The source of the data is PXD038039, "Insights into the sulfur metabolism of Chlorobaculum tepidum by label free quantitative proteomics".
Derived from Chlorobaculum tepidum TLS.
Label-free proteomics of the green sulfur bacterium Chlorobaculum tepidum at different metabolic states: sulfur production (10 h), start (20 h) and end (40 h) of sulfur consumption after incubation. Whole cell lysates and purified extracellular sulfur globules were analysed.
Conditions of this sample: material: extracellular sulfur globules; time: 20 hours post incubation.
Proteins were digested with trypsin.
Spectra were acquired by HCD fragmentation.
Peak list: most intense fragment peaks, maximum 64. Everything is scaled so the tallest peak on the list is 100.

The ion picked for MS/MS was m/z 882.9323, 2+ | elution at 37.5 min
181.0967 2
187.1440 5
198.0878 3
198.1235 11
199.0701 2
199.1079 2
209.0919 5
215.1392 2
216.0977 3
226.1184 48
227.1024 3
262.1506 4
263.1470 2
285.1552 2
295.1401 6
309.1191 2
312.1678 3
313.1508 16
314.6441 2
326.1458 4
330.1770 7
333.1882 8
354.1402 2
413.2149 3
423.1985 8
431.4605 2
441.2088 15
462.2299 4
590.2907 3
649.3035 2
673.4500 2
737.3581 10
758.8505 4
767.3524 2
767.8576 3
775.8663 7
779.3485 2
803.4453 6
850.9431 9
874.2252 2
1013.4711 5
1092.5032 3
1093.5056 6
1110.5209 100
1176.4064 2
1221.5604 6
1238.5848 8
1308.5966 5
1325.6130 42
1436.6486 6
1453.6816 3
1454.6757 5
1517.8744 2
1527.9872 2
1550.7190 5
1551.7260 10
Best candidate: LTPQSQPEFFQEASR (confident)
Elemental formula: C78H117N21O26; Calculated monoisotopic mass: 1763.8479 Da; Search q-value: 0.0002; Order not fixed by the main ion series: L1-T2, E8-F9, S14-R15
Peak labels:
181.0967 2 TP-H2O internal
187.1440 5 a2
198.0878 3 QS-H2O internal
198.1235 11 PQ-CO internal
199.0701 2 ?
199.1079 2 TP internal
209.0919 5 PE-H2O internal
215.1392 2 b2
216.0977 3 QS internal
226.1184 48 PQ internal
227.1024 3 PE internal
262.1506 4 y2
263.1470 2 ?
285.1552 2 ?
295.1401 6 PQS-H2O internal
309.1191 2 ?
312.1678 3 ?
313.1508 16 PQS internal
314.6441 2 ?
326.1458 4 ?
330.1770 7 ?
333.1882 8 y3
354.1402 2 ?
413.2149 3 ?
423.1985 8 ?
431.4605 2 ?
441.2088 15 PQSQ internal
462.2299 4 y4
590.2907 3 y5
649.3035 2 ?
673.4500 2 ?
737.3581 10 y6
758.8505 4 ?
767.3524 2 y13-NH3 2+
767.8576 3 y13-NH3 2+ isotope
775.8663 7 y13 2+
779.3485 2 ?
803.4453 6 ?
850.9431 9 ?
874.2252 2 ?
1013.4711 5 y8
1092.5032 3 y9-H2O
1093.5056 6 y9-NH3
1110.5209 100 y9
1176.4064 2 ?
1221.5604 6 y10-NH3
1238.5848 8 y10
1308.5966 5 y11-NH3
1325.6130 42 y11
1436.6486 6 y12-NH3
1453.6816 3 y12
1454.6757 5 ?
1517.8744 2 ?
1527.9872 2 ?
1550.7190 5 y13
1551.7260 10 ?